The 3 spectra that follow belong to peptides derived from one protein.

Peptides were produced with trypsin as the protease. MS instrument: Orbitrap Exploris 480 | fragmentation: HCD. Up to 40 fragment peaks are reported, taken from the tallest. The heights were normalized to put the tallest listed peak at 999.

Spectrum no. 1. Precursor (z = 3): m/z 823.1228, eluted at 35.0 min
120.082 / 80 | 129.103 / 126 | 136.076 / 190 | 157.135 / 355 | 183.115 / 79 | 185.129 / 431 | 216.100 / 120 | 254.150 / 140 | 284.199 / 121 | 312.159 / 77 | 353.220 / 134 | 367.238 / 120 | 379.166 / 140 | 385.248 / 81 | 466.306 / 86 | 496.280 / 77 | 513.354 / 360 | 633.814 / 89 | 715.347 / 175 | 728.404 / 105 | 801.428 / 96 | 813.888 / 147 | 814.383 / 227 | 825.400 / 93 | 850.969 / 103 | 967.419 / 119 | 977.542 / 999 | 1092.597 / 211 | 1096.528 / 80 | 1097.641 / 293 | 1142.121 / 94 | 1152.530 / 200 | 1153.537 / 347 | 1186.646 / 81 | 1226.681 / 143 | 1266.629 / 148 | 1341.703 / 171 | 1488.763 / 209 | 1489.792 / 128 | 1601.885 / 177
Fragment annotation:
  513.35 y4
  1097.64 y10
  1226.68 y11
  1341.70 y12
  801.43 y14^2+
  850.97 y15^2+
  977.54 y18^2+
  1092.60 y20^2+
  1142.12 y21^2+
  185.13 b2
  284.20 b3
  385.25 b4
  129.10 y1-18
  367.24 b4-18
  496.28 b5-18
  157.14 a2
  254.15 int. PGV
  353.22 int. PGVV
  466.31 int. PGVVL
  120.08 imm F
Ranking:
1) ALVTEPGVVLFDEPTTGLDPIRK (prob. 99%)

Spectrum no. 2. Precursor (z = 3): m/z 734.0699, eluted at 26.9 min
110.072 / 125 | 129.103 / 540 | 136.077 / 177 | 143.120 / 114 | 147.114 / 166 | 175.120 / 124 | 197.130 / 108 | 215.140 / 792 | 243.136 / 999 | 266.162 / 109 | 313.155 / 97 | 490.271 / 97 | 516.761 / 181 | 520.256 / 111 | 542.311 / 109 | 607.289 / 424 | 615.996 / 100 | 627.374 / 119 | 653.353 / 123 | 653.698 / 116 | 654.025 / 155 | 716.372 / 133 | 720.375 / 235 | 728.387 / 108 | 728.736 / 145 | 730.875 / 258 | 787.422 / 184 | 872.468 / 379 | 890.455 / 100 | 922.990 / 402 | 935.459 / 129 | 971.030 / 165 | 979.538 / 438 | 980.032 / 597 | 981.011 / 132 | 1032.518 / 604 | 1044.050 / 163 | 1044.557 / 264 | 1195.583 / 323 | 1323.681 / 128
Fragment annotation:
  147.11 y1
  520.26 y5
  607.29 y6
  720.38 y7
  935.46 y9
  1032.52 y10
  516.76 y10^2+
  1195.58 y11
  1323.68 y12
  730.88 y13^2+
  787.42 y14^2+
  872.47 y16^2+
  922.99 y17^2+
  979.54 y18^2+
  1044.05 y19^2+
  243.14 b2
  627.37 b6
  129.10 y1-18
  971.03 y18-17^2+
  215.14 a2
  728.39 parent-17^3+
  266.16 int. HK
  313.16 int. PSQ
  542.31 int. LHKY
  110.07 imm H
  136.08 imm Y
  980.03 y18^2+ M+1
  1044.56 y19^2+ M+1
Ranking:
1) LELTGILHKYPSQISGGMQK (prob. 99%)

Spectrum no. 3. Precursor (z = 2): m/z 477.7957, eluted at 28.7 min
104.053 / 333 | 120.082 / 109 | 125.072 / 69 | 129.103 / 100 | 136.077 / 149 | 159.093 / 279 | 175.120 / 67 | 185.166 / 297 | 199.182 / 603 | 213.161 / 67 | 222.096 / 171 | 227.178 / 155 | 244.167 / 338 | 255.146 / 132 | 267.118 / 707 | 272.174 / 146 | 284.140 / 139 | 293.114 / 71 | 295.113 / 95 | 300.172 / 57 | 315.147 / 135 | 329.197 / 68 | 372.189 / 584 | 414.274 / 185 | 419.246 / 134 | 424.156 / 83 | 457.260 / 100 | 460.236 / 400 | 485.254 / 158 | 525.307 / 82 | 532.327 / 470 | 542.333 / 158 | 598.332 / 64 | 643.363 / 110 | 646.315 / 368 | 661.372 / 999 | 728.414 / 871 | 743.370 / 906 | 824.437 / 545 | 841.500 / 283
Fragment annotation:
  244.17 y2
  414.27 y4
  542.33 y5
  728.41 y6
  841.50 y7
  227.18 b2
  129.10 y1-18
  525.31 y5-17
  199.18 a2
  485.25 int. LWQG
  159.09 imm W
Ranking:
1) ILWQGLPK (prob. 99%)
Probably mixed in: MYELFPR, 2+, precursor 478.24. Ions: y1 175.12, y2 272.17, b2 295.11, y3 419.25, b3 424.16, y4 532.33, y5 661.37, y6 824.44

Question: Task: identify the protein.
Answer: ABC transporter ATP-binding protein (C3Y92_14290, A0A4P6HSH3, Solidesulfovibrio carbinolicus).

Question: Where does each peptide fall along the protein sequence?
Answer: LELTGILHKYPSQISGGMQK (129-148), ALVTEPGVVLFDEPTTGLDPIRK (155-177), ILWQGLPK (220-227).

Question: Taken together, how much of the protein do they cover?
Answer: The covered part amounts to 51 of 256 residues (20%).